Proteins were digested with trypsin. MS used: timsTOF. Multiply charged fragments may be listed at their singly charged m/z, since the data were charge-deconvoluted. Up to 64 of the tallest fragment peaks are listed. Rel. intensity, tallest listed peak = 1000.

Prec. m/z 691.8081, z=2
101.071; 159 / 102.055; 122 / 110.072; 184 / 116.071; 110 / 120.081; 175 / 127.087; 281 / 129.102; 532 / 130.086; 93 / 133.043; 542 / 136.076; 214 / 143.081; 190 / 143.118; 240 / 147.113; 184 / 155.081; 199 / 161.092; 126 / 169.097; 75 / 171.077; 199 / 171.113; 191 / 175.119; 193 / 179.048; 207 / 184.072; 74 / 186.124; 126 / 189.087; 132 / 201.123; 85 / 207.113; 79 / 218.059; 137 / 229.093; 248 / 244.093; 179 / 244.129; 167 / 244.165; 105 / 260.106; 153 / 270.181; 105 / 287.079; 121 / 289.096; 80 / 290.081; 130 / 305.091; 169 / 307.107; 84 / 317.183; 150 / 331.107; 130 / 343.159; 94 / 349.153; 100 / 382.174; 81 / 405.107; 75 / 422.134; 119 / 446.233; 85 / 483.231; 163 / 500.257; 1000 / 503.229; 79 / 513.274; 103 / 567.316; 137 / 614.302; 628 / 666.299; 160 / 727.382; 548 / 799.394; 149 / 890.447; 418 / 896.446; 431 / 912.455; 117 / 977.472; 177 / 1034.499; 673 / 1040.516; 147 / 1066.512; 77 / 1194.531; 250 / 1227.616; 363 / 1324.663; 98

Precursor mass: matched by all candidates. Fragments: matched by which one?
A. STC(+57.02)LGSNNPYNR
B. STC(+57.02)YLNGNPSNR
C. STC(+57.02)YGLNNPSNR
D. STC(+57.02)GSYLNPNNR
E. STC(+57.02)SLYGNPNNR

Selected: D, STC(+57.02)GSYLNPNNR.

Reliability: secure
Peak annotations:
133.043	C(cam) immonium
136.076	Y immonium
161.092	a2+
171.077	b2-H2O+
175.119	y1+
189.087	b2+
287.079	internal-C(+57.02)GS-H2O
305.091	internal-C(+57.02)GS
331.107	b3-H2O+
483.231	y4-NH3+
500.257	y4+
614.302	y5+
727.382	y6+
890.447	y7+
977.472	y8+
1034.499	y9+
1194.531	y10+